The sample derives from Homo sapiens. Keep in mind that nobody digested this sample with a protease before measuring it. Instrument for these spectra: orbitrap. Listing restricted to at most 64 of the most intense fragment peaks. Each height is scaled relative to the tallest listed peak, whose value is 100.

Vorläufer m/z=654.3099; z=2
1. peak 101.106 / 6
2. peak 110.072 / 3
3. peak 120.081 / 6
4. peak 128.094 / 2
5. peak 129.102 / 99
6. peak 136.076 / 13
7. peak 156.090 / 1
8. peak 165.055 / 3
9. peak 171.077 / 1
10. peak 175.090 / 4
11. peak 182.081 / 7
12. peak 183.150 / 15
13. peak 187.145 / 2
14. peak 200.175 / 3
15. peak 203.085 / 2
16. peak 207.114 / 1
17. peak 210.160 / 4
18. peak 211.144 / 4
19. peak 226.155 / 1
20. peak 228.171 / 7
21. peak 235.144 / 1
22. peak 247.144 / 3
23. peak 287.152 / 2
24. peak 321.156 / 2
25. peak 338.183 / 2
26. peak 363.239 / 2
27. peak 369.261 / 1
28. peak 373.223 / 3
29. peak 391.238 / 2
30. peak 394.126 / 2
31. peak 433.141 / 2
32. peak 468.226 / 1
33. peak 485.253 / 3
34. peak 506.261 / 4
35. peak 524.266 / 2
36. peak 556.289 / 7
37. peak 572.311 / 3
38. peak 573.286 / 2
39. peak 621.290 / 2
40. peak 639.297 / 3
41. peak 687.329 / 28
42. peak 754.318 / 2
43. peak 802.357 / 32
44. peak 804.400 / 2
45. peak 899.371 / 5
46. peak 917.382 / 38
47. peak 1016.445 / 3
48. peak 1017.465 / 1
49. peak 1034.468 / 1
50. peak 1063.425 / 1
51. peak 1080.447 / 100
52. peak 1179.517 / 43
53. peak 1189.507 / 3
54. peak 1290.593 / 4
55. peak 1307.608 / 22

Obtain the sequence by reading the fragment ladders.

The precursor, m/z 654.3099 with charge state 2+, has neutral mass 1306.605 Da.

y series, read from the C-terminus, beginning at water plus a proton (19.018):
y1 182.081: +163.063 = Y
y2 338.183: +156.102 = R
y3 485.253: +147.070 = F
y4 556.289: +71.036 = A
y5 687.329: +131.040 = M
y6 802.357: +115.028 = D
y7 917.382: +115.025 = D
y8 1080.447: +163.065 = Y
y9 1179.517: +99.070 = V
Between the last y ion and the whole peptide (MH+): 128.10 = K

b-ion ladder, read starting at the N-terminus, from a single proton (1.007):
b2 228.171: +227.164 = a gap that fits K + V (order open)
b3 391.238: +163.067 = Y
b4 506.261: +115.023 = D
b5 621.290: +115.029 = D

matched_peptide = KVYDDMAFRY; calculated_mass = 1306.602 Da.

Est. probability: 0.99
Peak annotations: a1 101.106, F immonium 120.081, Y immonium 136.076, int. MA-CO 175.090, y1 182.081, a2 200.175, int. MA 203.085, b2-H2O 210.160, b2-NH3 211.144, b2 228.171, y2-NH3 321.156, y2 338.183, a3 363.239, b3-H2O 373.223, b3 391.238, int. YDD 394.126, int. DDMA 433.141, y3-NH3 468.226, y3 485.253, b4 506.261, y4 556.289, b5 621.290, y5 687.329, y6 802.357, y7-H2O 899.371, y7 917.382, y8-NH3 1063.425, y8 1080.447, y9 1179.517, precursor 1307.608